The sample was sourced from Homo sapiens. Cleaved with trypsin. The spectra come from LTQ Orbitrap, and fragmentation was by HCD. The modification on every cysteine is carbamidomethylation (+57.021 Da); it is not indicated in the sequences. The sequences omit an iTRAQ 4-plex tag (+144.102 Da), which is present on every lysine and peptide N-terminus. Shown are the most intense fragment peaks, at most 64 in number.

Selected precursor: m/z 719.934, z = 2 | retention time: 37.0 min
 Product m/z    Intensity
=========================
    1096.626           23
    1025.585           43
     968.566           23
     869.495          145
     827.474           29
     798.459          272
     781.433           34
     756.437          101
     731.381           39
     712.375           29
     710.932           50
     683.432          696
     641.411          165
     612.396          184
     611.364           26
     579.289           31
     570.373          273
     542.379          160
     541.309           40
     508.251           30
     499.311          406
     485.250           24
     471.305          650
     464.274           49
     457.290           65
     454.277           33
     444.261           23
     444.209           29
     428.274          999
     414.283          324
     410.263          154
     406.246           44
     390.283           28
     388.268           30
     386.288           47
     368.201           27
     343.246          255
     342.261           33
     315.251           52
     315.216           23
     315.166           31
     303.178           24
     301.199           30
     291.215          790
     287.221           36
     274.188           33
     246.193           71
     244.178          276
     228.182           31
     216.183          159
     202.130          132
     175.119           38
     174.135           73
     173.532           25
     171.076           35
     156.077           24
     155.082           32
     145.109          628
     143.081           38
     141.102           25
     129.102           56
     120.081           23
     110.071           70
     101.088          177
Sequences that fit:
* ALGSLPSGLAHK (prob. 90%)
Share of listed intensity explained: 39%; Backbone bonds with an ion: 4 of 11; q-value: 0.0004; Protein's organism: Homo sapiens; Neutral mass: 1437.853 Da; Residues whose order the peaks leave open: A1-G8
Fragment annotation: {"y(1)": 291.215, "y(2)": 428.274, "y(3)": 499.311, "y(4)": 612.396, "b(8)": 827.474, "y(1)-NH3": 274.188, "y(2)-H2O": 410.263, "prec-H2O++": 710.932, "imm H": 110.071, "cleaved tag": 145.109}